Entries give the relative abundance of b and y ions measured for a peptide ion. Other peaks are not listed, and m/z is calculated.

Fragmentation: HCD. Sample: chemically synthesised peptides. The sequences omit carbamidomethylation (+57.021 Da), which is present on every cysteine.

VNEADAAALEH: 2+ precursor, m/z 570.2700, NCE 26
156.077 <0.220>(y_1) 214.119 <0.790>(b_2) 285.119 <0.140>(y_2) 343.161 <0.390>(b_3) 398.203 <0.150>(y_3) 414.198 <0.110>(b_4) 469.241 <0.320>(y_4) 520.736 <0.160>(y_10++)
529.225 <0.100>(b_5) 540.278 <0.390>(y_5) 600.262 <0.030>(b_6) 611.315 <0.390>(y_6) 726.342 <1.000>(y_7) 797.379 <0.940>(y_8) 926.421 <0.920>(y_9) 1040.464 <0.260>(y_10)

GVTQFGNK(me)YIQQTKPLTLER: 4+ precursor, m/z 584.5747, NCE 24
157.097 <0.130>(b_2) 258.145 <0.040>(b_3) 364.719 <0.020>(y_6++) 505.259 <0.020>(b_9++) 533.272 <0.020>(b_5) 543.319 <0.020>(y_9++) 582.668 <0.010>(y_14+++) 601.676 <0.150>(y_15+++)
607.349 <0.060>(y_10++) 650.698 <0.350>(y_16+++) 663.891 <0.040>(y_11++) 693.385 <0.180>(y_17+++) 721.060 <0.020>(b_19+++) 727.067 <1.000>(y_18+++) 728.430 <0.060>(y_6) 745.422 <0.030>(y_12++)

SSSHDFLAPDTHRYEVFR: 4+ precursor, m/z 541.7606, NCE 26
175.119 <0.010>(y_1) 369.861 <0.020>(y_8+++) 387.674 <0.030>(b_7++) 423.193 <0.030>(b_8++) 435.235 <0.020>(y_6++) 440.555 <0.520>(y_10+++) 464.234 <0.070>(y_11+++) 503.764 <0.030>(y_7++)
514.189 <0.030>(b_5) 554.288 <0.130>(y_8++) 611.802 <0.100>(y_9++) 660.328 <1.000>(y_10++) 663.990 <0.030>(y_16+++) 693.001 <0.020>(y_17+++) 695.847 <0.160>(y_11++) 713.362 <0.010>(y_5)
752.389 <0.020>(y_12++) 774.342 <0.190>(b_7) 845.379 <0.110>(b_8) 883.436 <0.010>(y_14++)

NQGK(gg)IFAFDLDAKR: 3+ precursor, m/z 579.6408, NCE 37
175.119 <0.460>(y_1) 187.629 <0.040>(y_3++) 243.109 <0.270>(b_2) 245.143 <0.040>(y_4++) 300.130 <0.050>(b_3) 301.685 <0.140>(y_5++) 303.214 <0.090>(y_2) 359.198 <0.080>(y_6++)
374.251 <0.710>(y_3) 432.732 <0.120>(y_7++) 468.251 <0.080>(y_8++) 489.278 <0.640>(y_4) 541.785 <0.100>(y_9++) 542.268 <0.130>(b_4) 598.327 <0.050>(y_10++) 602.362 <0.830>(y_5)
655.352 <0.050>(b_5) 717.389 <1.000>(y_6) 719.396 <0.040>(y_11++) 747.907 <0.040>(y_12++) 864.457 <0.770>(y_7) 935.495 <0.660>(y_8) 1082.563 <0.540>(y_9) 1195.647 <0.280>(y_10)

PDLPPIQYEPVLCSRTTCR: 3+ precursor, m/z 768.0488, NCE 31
175.119 <0.103>(y_1) 213.087 <0.770>(b_2) 326.171 <0.308>(b_3) 423.224 <0.077>(b_4) 625.311 <0.205>(y_10++) 689.832 <0.103>(y_11++) 771.364 <0.256>(y_12++) 835.393 <0.359>(y_13++)
891.935 <0.103>(y_14++) 940.461 <1.000>(y_15++) 988.988 <0.974>(y_16++) 1045.530 <0.205>(y_17++) 1103.043 <0.077>(y_18++) 1152.561 <0.180>(y_9)

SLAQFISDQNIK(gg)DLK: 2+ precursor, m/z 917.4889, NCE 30
147.113 <0.090>(y_1) 201.123 <0.380>(b_2) 260.197 <0.140>(y_2) 272.160 <0.190>(b_3) 375.224 <0.180>(y_3) 400.219 <0.230>(b_4) 547.287 <0.290>(b_5) 587.807 <0.030>(y_9++)
617.362 <0.320>(y_4) 644.349 <0.030>(y_10++) 660.372 <0.080>(b_6) 717.883 <0.060>(y_11++) 730.446 <0.090>(y_5) 747.404 <0.020>(b_7) 781.912 <0.020>(y_12++) 817.431 <0.060>(y_13++)
844.489 <0.120>(y_6) 972.547 <0.150>(y_7) 990.489 <0.010>(b_9) 1087.574 <0.220>(y_8) 1104.532 <0.020>(b_10) 1174.606 <1.000>(y_9) 1217.616 <0.020>(b_11) 1287.690 <0.470>(y_10)
1434.759 <0.300>(y_11) 1562.817 <0.020>(y_12)

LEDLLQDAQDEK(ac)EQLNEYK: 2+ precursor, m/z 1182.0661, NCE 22
310.176 <0.240>(y_2) 439.219 <0.190>(y_3) 471.245 <0.630>(b_4) 553.262 <1.000>(y_4) 584.329 <0.750>(b_5) 666.346 <0.380>(y_5) 712.388 <0.350>(b_6) 794.404 <0.340>(y_6)
827.415 <0.220>(b_7) 898.452 <0.290>(b_8) 923.447 <0.350>(y_7) 946.947 <0.250>(y_15++) 1026.510 <0.300>(b_9) 1027.482 <0.320>(b_17++) 1061.003 <0.200>(y_17++) 1093.552 <0.330>(y_8)
1141.537 <0.380>(b_10) 1337.622 <0.700>(y_10) 1465.681 <0.570>(y_11) 1536.718 <0.380>(y_12) 1651.745 <0.790>(y_13)

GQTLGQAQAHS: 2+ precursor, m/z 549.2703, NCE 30
186.087 <0.480>(b_2) 243.109 <0.160>(y_2) 287.135 <0.330>(b_3) 314.146 <0.110>(y_3) 400.219 <0.040>(b_4) 442.204 <0.080>(y_4) 456.730 <0.070>(y_9++) 513.242 <0.190>(y_5)
641.300 <0.100>(y_6) 698.322 <1.000>(y_7) 811.406 <0.300>(y_8) 912.453 <0.390>(y_9)

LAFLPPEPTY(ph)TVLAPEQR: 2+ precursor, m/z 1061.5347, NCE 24
332.197 <0.070>(b_3) 445.281 <0.020>(b_4) 529.273 <0.070>(y_4) 542.334 <0.010>(b_5) 600.310 <0.030>(y_5) 768.429 <0.020>(b_7) 839.398 <1.000>(y_14++) 895.940 <0.050>(y_15++)
1354.640 <0.030>(y_11) 1580.736 <0.020>(y_13) 1593.796 <0.020>(b_14) 1677.788 <0.060>(y_14)

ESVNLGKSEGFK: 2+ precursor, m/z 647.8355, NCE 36
147.113 <0.250>(y_1) 217.082 <0.290>(b_2) 294.181 <0.070>(y_2) 316.150 <0.040>(b_3) 351.203 <0.270>(y_3) 376.701 <0.020>(y_7++) 430.193 <0.080>(b_4) 433.243 <0.070>(y_8++)
480.245 <0.140>(y_4) 490.264 <0.140>(y_9++) 539.798 <0.070>(y_10++) 543.277 <0.040>(b_5) 567.277 <0.530>(y_5) 583.314 <0.050>(y_11++) 695.372 <0.160>(y_6) 728.394 <0.020>(b_7)
752.394 <1.000>(y_7) 865.478 <0.390>(y_8) 944.468 <0.040>(b_9) 979.521 <0.500>(y_9) 1078.589 <0.080>(y_10)

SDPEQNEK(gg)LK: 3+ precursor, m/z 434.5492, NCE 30
147.113 <0.290>(y_1) 203.066 <0.670>(b_2) 260.197 <0.270>(y_2) 300.119 <0.020>(b_3) 429.162 <0.020>(b_4) 437.243 <0.020>(y_6++) 502.335 <0.350>(y_3) 550.291 <1.000>(y_8++)
631.377 <0.160>(y_4) 745.420 <0.220>(y_5) 873.479 <0.290>(y_6) 1002.521 <0.270>(y_7)